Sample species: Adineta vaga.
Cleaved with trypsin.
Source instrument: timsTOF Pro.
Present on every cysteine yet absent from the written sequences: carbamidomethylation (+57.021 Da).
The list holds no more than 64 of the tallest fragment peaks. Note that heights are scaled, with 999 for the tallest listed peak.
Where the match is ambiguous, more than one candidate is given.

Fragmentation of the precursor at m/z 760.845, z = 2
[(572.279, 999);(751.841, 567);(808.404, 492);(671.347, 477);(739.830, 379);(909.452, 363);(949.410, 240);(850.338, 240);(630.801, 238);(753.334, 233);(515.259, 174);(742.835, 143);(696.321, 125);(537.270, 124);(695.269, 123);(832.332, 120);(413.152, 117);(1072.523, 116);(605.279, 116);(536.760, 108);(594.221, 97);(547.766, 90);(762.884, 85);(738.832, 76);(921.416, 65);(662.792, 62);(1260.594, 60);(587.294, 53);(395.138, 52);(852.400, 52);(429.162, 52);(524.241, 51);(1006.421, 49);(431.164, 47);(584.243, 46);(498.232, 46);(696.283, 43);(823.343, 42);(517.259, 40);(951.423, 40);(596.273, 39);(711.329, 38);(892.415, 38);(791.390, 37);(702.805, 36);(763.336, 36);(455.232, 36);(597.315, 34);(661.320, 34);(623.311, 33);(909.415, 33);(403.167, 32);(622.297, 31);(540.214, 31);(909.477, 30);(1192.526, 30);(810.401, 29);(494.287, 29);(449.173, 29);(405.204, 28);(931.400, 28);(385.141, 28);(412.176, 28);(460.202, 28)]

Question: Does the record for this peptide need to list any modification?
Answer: No, there is none to report.

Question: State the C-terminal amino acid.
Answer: R, arginine.

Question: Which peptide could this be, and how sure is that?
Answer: EMSTYTHVGPNER, 0.99

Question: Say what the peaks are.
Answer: 515.259 [y4+] | 572.279 [y5+ +G] | 671.347 [y6+ +V] | 808.404 [y7+ +H] | 909.452 [y8+ +T] | 455.232 [y8++] | 1072.523 [y9+ +Y] | 536.760 [y9++] | 587.294 [y10++ +T] | 1260.594 [y11+ +S] | 630.801 [y11++] | 696.321 [y12++ +M] | 449.173 [b4+] | 850.338 [b7+ +YTH] | 949.410 [b8+ +V] | 1006.421 [b9+ +G] | 498.232 [y4-NH3+] | 791.390 [y7-NH3+] | 892.415 [y8-NH3+] | 622.297 [y11-NH3++] | 431.164 [b4-H2O+] | 594.221 [b5-H2O+] | 695.269 [b6-H2O+] | 832.332 [b7-H2O+] | 931.400 [b8-H2O+] | 921.416 [a8+] | 751.841 [p-H2O++]

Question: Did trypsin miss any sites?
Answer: There are none.